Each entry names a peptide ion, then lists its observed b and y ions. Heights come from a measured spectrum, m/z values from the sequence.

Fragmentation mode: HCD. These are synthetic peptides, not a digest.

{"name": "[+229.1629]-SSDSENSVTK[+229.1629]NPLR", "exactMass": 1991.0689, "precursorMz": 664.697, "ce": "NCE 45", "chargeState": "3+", "peak_list": {"175.119": [100, "y1"], "288.203": [5, "y2"], "317.202": [19, "b1"], "385.256": [32, "y3"], "404.234": [11, "b2"], "428.782": [2, "y5²⁺"], "479.306": [2, "y6²⁺"], "499.299": [14, "y4"], "519.261": [80, "b3"], "528.840": [1, "y7²⁺"], "572.356": [3, "y8²⁺"], "606.293": [30, "b4"], "629.377": [4, "y9²⁺"], "735.336": [45, "b5"], "737.415": [5, "y11²⁺"], "747.396": [5, "b10²⁺"], "794.928": [2, "y12²⁺"], "804.417": [9, "b11²⁺"], "838.444": [2, "y13²⁺"], "849.379": [26, "b6"], "856.557": [5, "y5"], "936.411": [23, "b7"], "957.604": [12, "y6"], "1035.479": [8, "b8"], "1056.673": [4, "y7"], "1136.527": [7, "b9"], "1143.705": [5, "y8"], "1257.748": [4, "y9"], "1473.822": [2, "y11"]}}

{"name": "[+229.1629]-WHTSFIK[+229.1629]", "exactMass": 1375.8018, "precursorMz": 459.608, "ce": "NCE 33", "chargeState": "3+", "peak_list": {"245.184": [2, "y2²⁺"], "277.158": [41, "b2²⁺"], "318.718": [1, "y3²⁺"], "327.682": [35, "b3²⁺"], "371.198": [20, "b4²⁺"], "376.276": [100, "y1"], "416.250": [15, "b1"], "444.732": [5, "b5²⁺"], "481.287": [1, "y6²⁺"], "489.360": [75, "y2"], "501.274": [1, "b6²⁺"], "553.308": [37, "b2"], "636.428": [42, "y3"], "654.356": [3, "b3"], "723.460": [29, "y4"], "741.388": [4, "b4"], "824.508": [5, "y5"], "888.457": [3, "b5"]}}

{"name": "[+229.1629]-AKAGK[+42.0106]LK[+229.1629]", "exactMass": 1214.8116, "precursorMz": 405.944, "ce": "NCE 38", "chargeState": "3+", "peak_list": {"301.207": [2, "b1"], "330.236": [2, "y3²⁺"], "364.237": [2, "b5²⁺"], "376.276": [100, "y1"], "429.302": [45, "b2"], "489.360": [95, "y2"], "500.339": [14, "b3"], "557.361": [10, "b4"], "659.465": [7, "y3"], "716.487": [4, "y4"], "727.466": [5, "b5"], "787.524": [2, "y5"]}}

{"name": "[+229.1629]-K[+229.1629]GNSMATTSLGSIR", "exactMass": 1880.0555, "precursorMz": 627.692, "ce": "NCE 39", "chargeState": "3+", "peak_list": {"175.119": [100, "y1"], "288.203": [39, "y2"], "379.750": [21, "b3²⁺"], "423.266": [36, "b4²⁺"], "432.257": [11, "y4"], "488.786": [38, "b5²⁺"], "524.305": [33, "b6²⁺"], "545.341": [11, "y5"], "574.829": [31, "b7²⁺"], "625.352": [17, "b8²⁺"], "632.373": [18, "y6"], "668.868": [32, "b9²⁺"], "733.420": [15, "y7"], "753.921": [16, "b11²⁺"], "797.437": [18, "b12²⁺"], "834.468": [20, "y8"], "853.979": [24, "b13²⁺"], "905.505": [28, "y9"], "1036.546": [10, "y10"], "1294.642": [5, "y13"]}}

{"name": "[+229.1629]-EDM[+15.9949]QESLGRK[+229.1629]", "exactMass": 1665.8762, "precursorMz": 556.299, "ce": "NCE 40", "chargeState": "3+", "peak_list": {"295.203": [8, "y3²⁺"], "351.745": [17, "y4²⁺"], "359.213": [29, "b1"], "376.276": [54, "y1"], "395.261": [88, "y5²⁺"], "459.782": [8, "y6²⁺"], "474.240": [100, "b2"], "523.811": [29, "y7²⁺"], "589.398": [4, "y3"], "597.329": [4, "y8²⁺"], "621.275": [12, "b3"], "749.334": [8, "b4"], "789.514": [8, "y5"], "878.376": [4, "b5"], "918.557": [4, "y6"]}}

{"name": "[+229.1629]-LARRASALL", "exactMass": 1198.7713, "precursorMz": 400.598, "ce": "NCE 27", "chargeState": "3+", "peak_list": {"132.102": [100, "y1"], "245.186": [17, "y2"], "285.700": [7, "b3²⁺"], "343.254": [2, "b1"], "363.750": [13, "b4²⁺"], "399.269": [4, "b5²⁺"], "429.269": [2, "y8²⁺"], "442.785": [9, "b6²⁺"], "478.304": [57, "b7²⁺"], "534.846": [59, "b8²⁺"], "630.393": [2, "y6"]}}

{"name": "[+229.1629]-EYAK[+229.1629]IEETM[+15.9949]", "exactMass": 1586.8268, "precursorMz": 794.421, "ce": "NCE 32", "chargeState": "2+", "peak_list": {"166.053": [6, "y1"], "267.101": [6, "y2"], "359.213": [26, "b1"], "475.789": [27, "b4²⁺"], "522.276": [14, "b2"], "532.331": [30, "b5²⁺"], "593.313": [12, "b3"], "596.853": [89, "b6²⁺"], "661.374": [100, "b7²⁺"], "711.898": [60, "b8²⁺"], "950.571": [6, "b4"], "995.528": [2, "y6"], "1063.655": [4, "b5"], "1066.565": [2, "y7"], "1192.698": [5, "b6"], "1229.629": [6, "y8"], "1321.740": [5, "b7"]}}

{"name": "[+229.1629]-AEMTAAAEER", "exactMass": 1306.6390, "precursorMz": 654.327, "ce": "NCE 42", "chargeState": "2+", "peak_list": {"175.119": [100, "y1"], "301.207": [29, "b1"], "304.162": [89, "y2"], "430.250": [48, "b2"], "433.204": [4, "y3"], "504.241": [8, "y4"], "561.290": [26, "b3"], "575.278": [10, "y5"], "646.315": [11, "y6"], "662.338": [37, "b4"], "733.375": [54, "b5"], "747.363": [10, "y7"], "804.412": [45, "b6"], "875.449": [19, "b7"], "878.404": [18, "y8"], "1004.492": [10, "b8"], "1007.446": [10, "y9"]}}

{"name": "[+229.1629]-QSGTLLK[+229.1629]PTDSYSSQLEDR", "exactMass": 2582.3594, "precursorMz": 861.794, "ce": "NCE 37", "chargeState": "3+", "peak_list": {"175.119": [81, "y1"], "290.146": [34, "y2"], "358.229": [39, "b1"], "419.188": [4, "y3"], "445.261": [13, "b2"], "502.282": [9, "b3"], "532.273": [6, "y4"], "593.882": [100, "b7²⁺"], "603.330": [26, "b4"], "660.331": [5, "y5"], "692.932": [6, "b9²⁺"], "716.414": [33, "b5"], "747.363": [8, "y6"], "750.445": [61, "b10²⁺"], "793.961": [11, "b11²⁺"], "829.498": [40, "b6"], "834.395": [10, "y7"], "875.493": [10, "b12²⁺"], "877.942": [14, "y13²⁺"], "919.009": [9, "b13²⁺"], "934.484": [9, "y14²⁺"], "962.525": [9, "b14²⁺"], "991.026": [5, "y15²⁺"], "997.458": [7, "y8"], "1026.554": [11, "b15²⁺"], "1041.549": [3, "y16²⁺"], "1070.060": [6, "y17²⁺"], "1083.096": [3, "b16²⁺"], "1084.491": [67, "y9"], "1113.576": [15, "y18²⁺"], "1147.618": [6, "b17²⁺"], "1186.756": [4, "b7"], "1199.517": [10, "y10"], "1205.131": [21, "b18²⁺"], "1300.565": [5, "y11"], "1397.618": [74, "y12"], "1754.876": [3, "y13"]}}

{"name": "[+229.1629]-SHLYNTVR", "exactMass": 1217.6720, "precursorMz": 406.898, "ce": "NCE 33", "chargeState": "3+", "peak_list": {"175.119": [20, "y1"], "227.634": [20, "b2²⁺"], "274.187": [5, "y2"], "284.176": [8, "b3²⁺"], "317.202": [15, "b1"], "365.708": [3, "b4²⁺"], "375.235": [12, "y3"], "422.729": [3, "b5²⁺"], "454.261": [100, "b2"], "473.253": [2, "b6²⁺"], "489.278": [48, "y4"], "567.345": [17, "b3"], "652.341": [47, "y5"], "730.409": [2, "b4"], "765.425": [6, "y6"]}}